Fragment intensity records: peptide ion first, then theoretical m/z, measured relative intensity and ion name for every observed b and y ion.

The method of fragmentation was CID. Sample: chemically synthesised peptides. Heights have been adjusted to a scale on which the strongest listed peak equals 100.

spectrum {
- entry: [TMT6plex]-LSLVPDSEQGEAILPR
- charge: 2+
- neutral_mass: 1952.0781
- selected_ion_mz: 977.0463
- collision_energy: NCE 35
m/z (Th),norm. int. (%),Ion
343.2543,9.0,b1
385.2558,2.0,y3
430.2863,23.0,b2
498.3398,2.0,y4
543.3704,42.0,b3
569.3770,11.0,y5
642.4388,60.0,b4
698.4196,2.0,y6
755.4410,4.0,y7
854.5185,27.0,b6
883.4996,9.0,y8
941.5505,2.0,b7
1012.5422,2.0,y9
1070.5931,4.0,b8
1099.5742,51.0,y10
1198.6517,2.0,b9
1214.6012,3.0,y11
1311.6539,100.0,y12
1384.7157,6.0,b11
1410.7223,13.0,y13
1455.7528,2.0,b12
1523.8064,5.0,y14
1568.8369,3.0,b13
1610.8384,12.0,y15
1681.9210,4.0,b14
}

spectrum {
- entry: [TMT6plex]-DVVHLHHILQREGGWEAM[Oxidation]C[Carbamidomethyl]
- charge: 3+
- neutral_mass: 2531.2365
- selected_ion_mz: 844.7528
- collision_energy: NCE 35
m/z (Th),norm. int. (%),Ion
326.0839,14.3,y2
340.7001,7.1,b4++
345.1971,42.9,b1
397.1210,7.1,y3
444.2656,21.4,b2
465.7716,14.3,b6++
534.3010,71.4,b7++
543.3340,21.4,b3
590.8431,64.3,b8++
647.3851,42.9,b9++
680.3929,50.0,b4
711.4144,35.7,b10++
712.2429,14.3,y5
769.2643,14.3,y6
789.4650,35.7,b11++
793.4769,64.3,b5
801.8612,64.3,y13++
826.2858,21.4,y7
853.9862,28.6,b12++
870.3907,21.4,y14++
882.4969,28.6,b13++
911.0077,35.7,b14++
930.5359,42.9,b6
955.3284,7.1,y8
995.4622,7.1,y16++
1004.0474,64.3,b15++
1044.9963,7.1,y17++
1068.5686,100.0,b16++
1094.5305,14.3,y18++
1104.0872,64.3,b17++
1111.4296,14.3,y9
1177.6049,28.6,b18++
1180.6788,7.1,b8
1239.4882,7.1,y10
1352.5721,21.4,y11
1465.6562,7.1,y12
}

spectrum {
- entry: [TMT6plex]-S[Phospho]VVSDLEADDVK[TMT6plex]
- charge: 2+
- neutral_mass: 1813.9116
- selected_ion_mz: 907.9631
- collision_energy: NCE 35
m/z (Th),norm. int. (%),Ion
376.2757,62.0,y1
397.1686,13.0,b1
475.3441,91.0,y2
496.2370,3.0,b2
567.2980,8.0,y8++
590.3711,67.0,y3
595.3054,32.0,b3
610.8140,2.0,y9++
660.3482,4.0,y10++
682.3374,4.0,b4
705.3980,20.0,y4
709.8824,2.0,y11++
776.4351,50.0,y5
797.3644,58.0,b5
910.4484,4.0,b6
1018.5618,100.0,y7
1039.4910,24.0,b7
1110.5282,12.0,b8
1133.5887,22.0,y8
1220.6207,52.0,y9
1225.5551,28.0,b9
1319.6892,28.0,y10
1340.5820,35.0,b10
1418.7576,17.0,y11
1439.6504,14.0,b11
}

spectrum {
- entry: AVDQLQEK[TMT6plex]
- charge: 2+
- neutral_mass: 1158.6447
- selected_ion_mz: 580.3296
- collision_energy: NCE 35
m/z (Th),norm. int. (%),Ion
171.1128,2.0,b2
286.1397,5.0,b3
373.7341,1.0,y4++
376.2757,66.0,y1
414.1983,12.0,b4
437.7634,10.0,y5++
495.2769,48.0,y6++
505.3183,72.0,y2
527.2824,52.0,b5
544.8111,10.0,y7++
633.3769,100.0,y3
655.3409,25.0,b6
746.4610,29.0,y4
784.3835,30.0,b7
874.5195,3.0,y5
989.5465,7.0,y6
}

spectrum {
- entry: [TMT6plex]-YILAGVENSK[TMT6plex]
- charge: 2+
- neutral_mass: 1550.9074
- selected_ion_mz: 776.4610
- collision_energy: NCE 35
m/z (Th),norm. int. (%),Ion
376.2757,45.0,y1
393.2336,52.7,b1
463.3078,20.9,y2
506.3176,73.6,b2
523.8058,3.3,y8++
577.3507,35.2,y3
619.4017,64.8,b3
690.4388,63.7,b4
706.3933,37.4,y4
747.4603,49.4,b5
805.4617,12.1,y5
846.5287,27.5,b6
862.4832,84.6,y6
933.5203,74.7,y7
975.5712,36.3,b7
1046.6044,100.0,y8
1089.6141,12.1,b8
1159.6884,25.3,y9
1176.6462,16.5,b9
}

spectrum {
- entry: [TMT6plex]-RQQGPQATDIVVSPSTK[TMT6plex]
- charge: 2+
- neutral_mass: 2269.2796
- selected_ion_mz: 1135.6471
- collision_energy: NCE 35
m/z (Th),norm. int. (%),Ion
376.2757,11.0,y1
386.2713,3.0,b1
477.3234,9.0,y2
514.3299,3.0,b2
564.3555,3.0,y3
606.3201,6.0,b9++
642.3885,4.0,b3
661.4082,48.0,y4
662.8622,11.0,b10++
699.4099,4.0,b4
712.3964,5.0,b11++
748.4402,54.0,y5
761.9306,3.0,b12++
786.4457,1.0,y13++
796.4627,4.0,b5
814.9565,5.0,y14++
847.5087,23.0,y6
878.9858,2.0,y15++
897.4890,5.0,b15++
924.5213,6.0,b6
943.0151,5.0,y16++
946.5771,15.0,y7
948.0128,6.0,b16++
995.5584,6.0,b7
1059.6611,84.0,y8
1096.6061,10.0,b8
1174.6881,9.0,y9
1211.6331,100.0,b9
1275.7357,5.0,y10
1324.7170,11.0,b10
1346.7728,8.0,y11
1423.7855,23.0,b11
1522.8539,55.0,b12
1571.8842,6.0,y13
1609.8860,37.0,b13
1628.9056,6.0,y14
1706.9387,2.0,b14
1756.9642,2.0,y15
1793.9707,4.0,b15
1885.0228,3.0,y16
1895.0184,7.0,b16
}

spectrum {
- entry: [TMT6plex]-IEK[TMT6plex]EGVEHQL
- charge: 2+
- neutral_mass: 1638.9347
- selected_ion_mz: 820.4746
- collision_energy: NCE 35
m/z (Th),norm. int. (%),Ion
260.1605,1.0,y2
343.2543,4.0,b1
397.2194,9.0,y3
472.2969,8.0,b2
508.3130,7.0,b5++
526.2620,3.0,y4
557.8472,11.0,b6++
622.3685,59.0,b7++
625.3304,1.0,y5
649.3511,1.0,y9++
682.3519,16.0,y6
690.8980,69.0,b8++
754.9273,100.0,b9++
811.3945,13.0,y7
829.5547,6.0,b3
958.5974,20.0,b4
1015.6188,6.0,b5
1114.6873,18.0,b6
1168.6523,10.0,y8
1243.7299,34.0,b7
1297.6949,6.0,y9
1380.7887,6.0,b8
}

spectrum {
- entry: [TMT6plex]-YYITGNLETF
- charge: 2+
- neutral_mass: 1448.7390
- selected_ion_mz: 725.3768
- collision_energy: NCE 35
m/z (Th),norm. int. (%),Ion
267.1339,42.4,y2
393.2336,9.1,b1
396.1765,9.1,y3
509.2606,9.1,y4
556.2969,18.2,b2
669.3809,63.6,b3
680.3250,24.2,y6
770.4286,24.2,b4
781.3727,36.4,y7
827.4501,6.1,b5
894.4567,15.1,y8
941.4930,33.3,b6
1054.5770,39.4,b7
1057.5200,9.1,y9
1183.6196,100.0,b8
1284.6674,3.0,b9
}

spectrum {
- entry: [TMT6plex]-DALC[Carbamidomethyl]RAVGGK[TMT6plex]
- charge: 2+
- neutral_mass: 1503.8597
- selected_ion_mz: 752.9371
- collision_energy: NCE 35
m/z (Th),norm. int. (%),Ion
345.1971,2.0,b1
376.2757,5.0,y1
433.2972,2.0,y2
488.7816,2.0,y7++
490.3187,8.0,y3
529.3184,2.0,b3
536.7922,1.0,b8++
545.3237,1.0,y8++
565.3029,2.0,b9++
580.8422,100.0,y9++
589.3871,4.0,y4
660.4242,7.0,y5
689.3490,7.0,b4
816.5253,2.0,y6
845.4501,5.0,b5
916.4872,1.0,b6
976.5560,1.0,y7
1015.5556,2.0,b7
1072.5770,1.0,b8
1089.6400,1.0,y8
1129.5985,3.0,b9
1160.6771,5.0,y9
}

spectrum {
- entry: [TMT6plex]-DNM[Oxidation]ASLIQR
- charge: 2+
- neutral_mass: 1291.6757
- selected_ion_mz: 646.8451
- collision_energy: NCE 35
m/z (Th),norm. int. (%),Ion
345.1971,11.1,b1
606.2755,11.1,b3
616.3777,100.0,y5
948.4931,5.6,y8
}

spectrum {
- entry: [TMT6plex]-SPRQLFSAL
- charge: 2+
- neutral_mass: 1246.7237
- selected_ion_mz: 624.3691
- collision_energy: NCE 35
m/z (Th),norm. int. (%),Ion
203.1390,2.0,y2
290.1711,2.0,y3
317.2022,18.0,b1
349.7110,10.0,b4++
406.2530,9.0,b5++
437.2395,2.0,y4
466.2716,23.0,y8++
479.7872,28.0,b6++
523.3032,73.0,b7++
550.3235,18.0,y5
558.8218,100.0,b8++
570.3561,10.0,b3
678.3821,1.0,y6
698.4147,2.0,b4
811.4988,6.0,b5
931.5359,42.0,y8
958.5671,11.0,b6
1045.5992,7.0,b7
1116.6364,4.0,b8
}

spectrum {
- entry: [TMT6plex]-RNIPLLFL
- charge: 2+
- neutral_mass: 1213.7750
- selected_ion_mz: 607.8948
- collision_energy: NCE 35
m/z (Th),norm. int. (%),Ion
279.1703,10.0,y2
355.7292,7.0,b4++
386.2713,2.0,b1
412.2712,29.0,b5++
468.8132,75.0,b6++
500.3142,5.0,b2
542.3475,100.0,b7++
613.3983,8.0,b3
715.4753,1.0,y6
823.5352,15.0,b5
936.6192,30.0,b6
1083.6876,2.0,b7
}

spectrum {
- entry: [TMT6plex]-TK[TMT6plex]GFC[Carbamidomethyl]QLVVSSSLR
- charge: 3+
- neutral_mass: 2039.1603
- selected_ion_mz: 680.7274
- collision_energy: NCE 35
m/z (Th),norm. int. (%),Ion
231.6372,2.7,y4++
288.2030,1.3,y2
331.2179,4.0,b1
344.7415,5.3,b2++
373.2523,4.0,b3++
375.2350,2.7,y3
446.7865,8.0,b4++
462.2671,5.3,y4
526.8018,26.7,b5++
549.2991,24.0,y5
574.8082,2.7,y10++
590.8311,98.7,b6++
647.3731,98.7,b7++
648.3675,100.0,y6
688.4758,5.3,b2
696.9073,74.7,b8++
745.4973,5.3,b3
746.4415,34.7,b9++
747.4359,48.0,y7
789.9575,8.0,b10++
833.4736,10.7,b11++
855.4821,21.3,y13++
860.5200,22.7,y8
876.9896,8.0,b12++
892.5657,4.0,b4
933.5316,21.3,b13++
988.5786,6.7,y9
1052.5963,1.3,b5
1148.6093,5.3,y10
1180.6549,2.7,b6
1352.6991,2.7,y12
}

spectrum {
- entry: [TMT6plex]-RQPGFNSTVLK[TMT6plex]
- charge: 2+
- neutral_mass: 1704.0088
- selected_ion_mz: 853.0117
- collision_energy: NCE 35
m/z (Th),norm. int. (%),Ion
376.2757,65.0,y1
386.2713,39.0,b1
489.3598,45.0,y2
514.3299,27.0,b2
559.3012,10.0,b8++
588.4282,15.0,y3
596.3504,2.0,y9++
608.8354,18.0,b9++
665.3774,23.0,b10++
668.4041,2.0,b4
689.4759,13.0,y4
776.5079,43.0,y5
815.4725,15.0,b5
890.5508,13.0,y6
929.5154,12.0,b6
1016.5475,3.0,b7
1037.6193,5.0,y7
1094.6407,7.0,y8
1117.5952,9.0,b8
1191.6935,100.0,y9
1216.6636,30.0,b9
1319.7521,26.0,y10
1329.7477,70.0,b10
}